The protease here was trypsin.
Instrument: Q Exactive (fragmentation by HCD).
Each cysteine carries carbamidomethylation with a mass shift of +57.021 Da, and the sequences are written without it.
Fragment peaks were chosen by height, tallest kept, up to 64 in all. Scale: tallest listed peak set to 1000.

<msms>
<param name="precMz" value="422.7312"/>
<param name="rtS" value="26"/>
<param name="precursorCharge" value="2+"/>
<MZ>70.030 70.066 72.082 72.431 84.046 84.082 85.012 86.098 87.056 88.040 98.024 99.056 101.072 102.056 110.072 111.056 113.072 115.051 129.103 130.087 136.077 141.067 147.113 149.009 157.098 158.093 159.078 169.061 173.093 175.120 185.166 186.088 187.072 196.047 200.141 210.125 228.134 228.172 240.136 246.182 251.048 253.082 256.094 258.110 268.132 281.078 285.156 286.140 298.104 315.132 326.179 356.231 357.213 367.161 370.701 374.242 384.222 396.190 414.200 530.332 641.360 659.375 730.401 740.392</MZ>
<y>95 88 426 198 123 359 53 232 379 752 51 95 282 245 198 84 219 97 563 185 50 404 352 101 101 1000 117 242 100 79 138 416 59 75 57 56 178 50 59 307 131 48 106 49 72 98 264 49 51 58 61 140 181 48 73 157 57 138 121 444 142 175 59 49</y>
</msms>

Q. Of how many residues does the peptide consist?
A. Length: 8 residues.

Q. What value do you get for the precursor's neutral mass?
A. A neutral mass of 843.448 Da follows from (m/z − 1.00728) × 2.

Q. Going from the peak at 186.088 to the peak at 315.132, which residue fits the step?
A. A residue mass of 129.043, that of glutamate (E), matches the observed gap of 129.044.

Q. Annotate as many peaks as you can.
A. 147.11 is y1, 246.18 is y2, 374.24 is y3, 530.33 is y5, 659.38 is y6, 186.09 is b2, 315.13 is b3, 129.10 is y1-H2O, 130.09 is y1-NH3, 228.17 is y2-H2O, 356.23 is y3-H2O, 357.21 is y3-NH3, 641.36 is y6-H2O, 169.06 is b2-NH3, 298.10 is b3-NH3, 87.06 is a1, 158.09 is a2, 258.11 is int(AEG), 268.13 is int(EGV-H2O), 285.16 is int(GVQ), 286.14 is int(EGV), 414.20 is int(EGVQ), 72.08 is imm(V), 84.05 is imm(E-H2O), 84.08 is imm(K-NH3), 101.07 is imm(Q), 102.06 is imm(E)

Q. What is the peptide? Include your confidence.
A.
* NAEGVQVK (99%)

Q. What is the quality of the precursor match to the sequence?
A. The expected m/z is 422.7298, making the error +3.3 ppm.

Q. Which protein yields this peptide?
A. Nitrite oxidoreductase subunit C (nrxC, Q1PZD4, Kuenenia stuttgartiensis), residues 73 to 80 (not unique: other genes encoding it, 1).

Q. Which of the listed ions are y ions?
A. y1, y2, y3, y5 and y6.